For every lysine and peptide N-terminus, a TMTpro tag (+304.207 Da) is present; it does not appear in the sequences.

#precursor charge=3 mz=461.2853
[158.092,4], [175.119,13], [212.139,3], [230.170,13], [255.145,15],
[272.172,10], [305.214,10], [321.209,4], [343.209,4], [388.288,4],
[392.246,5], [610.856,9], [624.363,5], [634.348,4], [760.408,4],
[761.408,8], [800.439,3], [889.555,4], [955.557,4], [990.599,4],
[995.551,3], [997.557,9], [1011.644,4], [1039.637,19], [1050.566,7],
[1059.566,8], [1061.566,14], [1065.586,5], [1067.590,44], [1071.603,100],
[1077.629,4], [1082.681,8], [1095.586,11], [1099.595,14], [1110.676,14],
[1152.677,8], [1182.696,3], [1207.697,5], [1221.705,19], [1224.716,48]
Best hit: STGGKAPR
Est. probability: 0.99
Formula: C47[13C]14H106N14[15N]4O17
Monoisotopic mass: 1380.8334 Da
Share of listed intensity explained: 24%
Bonds covered: 5 of 7
Order taken from the database: G3-K5
Fragment annotation:
b5	1039.64
y2-NH3	255.15
b6	1110.68
y1	175.12
y2	272.17
cleaved tag	305.21
a6	1082.68
b1	392.25
y7	990.60
a5	1011.64
y1-NH3	158.09
y6	889.56
y3	343.21

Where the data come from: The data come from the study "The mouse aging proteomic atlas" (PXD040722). Source species: Mus musculus. Recorded for this sample: strain: C57BL/6J; genotype: wild type; mixed in run: ages 6, 15, 24 and 30 months. Peptides were produced with trypsin as the protease. Acquisition was done on Orbitrap Fusion Lumos.